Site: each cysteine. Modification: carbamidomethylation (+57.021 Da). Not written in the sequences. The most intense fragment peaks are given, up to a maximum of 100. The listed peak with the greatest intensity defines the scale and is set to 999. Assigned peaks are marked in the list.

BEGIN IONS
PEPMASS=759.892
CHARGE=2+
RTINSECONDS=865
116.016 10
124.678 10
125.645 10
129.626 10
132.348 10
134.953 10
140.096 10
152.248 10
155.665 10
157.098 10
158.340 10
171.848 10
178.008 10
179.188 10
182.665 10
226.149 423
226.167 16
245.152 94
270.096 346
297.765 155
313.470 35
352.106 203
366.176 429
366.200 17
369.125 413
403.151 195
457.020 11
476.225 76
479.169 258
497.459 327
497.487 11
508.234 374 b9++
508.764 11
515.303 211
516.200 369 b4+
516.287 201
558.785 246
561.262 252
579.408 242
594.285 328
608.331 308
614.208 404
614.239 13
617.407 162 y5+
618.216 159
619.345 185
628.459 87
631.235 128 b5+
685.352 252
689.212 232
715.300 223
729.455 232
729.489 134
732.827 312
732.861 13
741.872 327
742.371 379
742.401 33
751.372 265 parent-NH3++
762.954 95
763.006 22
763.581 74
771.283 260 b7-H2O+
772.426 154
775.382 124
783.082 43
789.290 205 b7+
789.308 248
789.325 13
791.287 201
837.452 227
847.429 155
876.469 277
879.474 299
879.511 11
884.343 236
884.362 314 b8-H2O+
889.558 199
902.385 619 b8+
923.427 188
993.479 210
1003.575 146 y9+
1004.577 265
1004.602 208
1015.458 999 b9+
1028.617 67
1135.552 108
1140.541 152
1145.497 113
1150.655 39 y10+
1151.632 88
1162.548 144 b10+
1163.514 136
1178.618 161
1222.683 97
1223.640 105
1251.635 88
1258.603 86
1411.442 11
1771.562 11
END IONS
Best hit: CHAFDGTILFLPK
Match confidence: good, 95%
Modifications: only the fixed ones
Molecular formula: C71H107N17O18S
Calculated mass: 1517.7701 Da
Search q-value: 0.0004
From protein: Piwi-like protein 1 (Piwil1, Q9JMB7)
Species: Mus musculus
Stretches of unproven order: C1-A3, G6-T7, L11-K13

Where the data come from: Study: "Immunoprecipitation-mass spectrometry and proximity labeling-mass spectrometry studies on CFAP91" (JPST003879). Taxon: Mus musculus. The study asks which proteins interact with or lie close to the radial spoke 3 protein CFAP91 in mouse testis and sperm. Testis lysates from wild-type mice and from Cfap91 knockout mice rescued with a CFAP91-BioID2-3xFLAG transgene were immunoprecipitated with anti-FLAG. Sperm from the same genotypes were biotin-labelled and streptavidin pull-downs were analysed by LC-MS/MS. Conditions of this sample: method: nanoLC-MS/MS, timsTOF Pro. Protein digestion was performed with trypsin.